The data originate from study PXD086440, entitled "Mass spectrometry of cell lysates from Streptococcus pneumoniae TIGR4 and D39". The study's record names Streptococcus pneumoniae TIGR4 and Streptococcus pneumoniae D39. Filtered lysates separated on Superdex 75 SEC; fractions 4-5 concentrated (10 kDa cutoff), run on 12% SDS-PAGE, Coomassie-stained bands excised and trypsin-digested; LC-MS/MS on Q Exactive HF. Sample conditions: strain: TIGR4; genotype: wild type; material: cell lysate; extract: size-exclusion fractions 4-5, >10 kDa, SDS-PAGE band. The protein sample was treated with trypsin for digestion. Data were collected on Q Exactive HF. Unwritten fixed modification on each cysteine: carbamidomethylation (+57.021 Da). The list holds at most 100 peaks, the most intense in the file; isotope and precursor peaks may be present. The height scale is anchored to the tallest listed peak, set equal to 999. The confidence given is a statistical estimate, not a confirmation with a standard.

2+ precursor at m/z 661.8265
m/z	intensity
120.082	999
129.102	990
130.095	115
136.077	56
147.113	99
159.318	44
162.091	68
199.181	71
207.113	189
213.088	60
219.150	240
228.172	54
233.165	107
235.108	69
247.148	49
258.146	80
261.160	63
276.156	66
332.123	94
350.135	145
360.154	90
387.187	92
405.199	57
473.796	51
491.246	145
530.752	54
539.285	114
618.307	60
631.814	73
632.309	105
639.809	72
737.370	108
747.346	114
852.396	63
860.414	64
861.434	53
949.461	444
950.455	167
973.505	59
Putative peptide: FSDLLENVEEK
Est. probability: 99%
Explained intensity: 54%
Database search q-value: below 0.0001
Measured neutral mass: 1321.638 Da
Fragment matches: F immonium = 120.082, y1-H2O = 129.102, y1 = 147.113, a2 = 207.113, b2 = 235.108, y2-H2O = 258.146, y2 = 276.156, b3-H2O = 332.123, b3 = 350.135, y3-H2O = 387.187, y3 = 405.199, y5 = 618.307, y6 = 747.346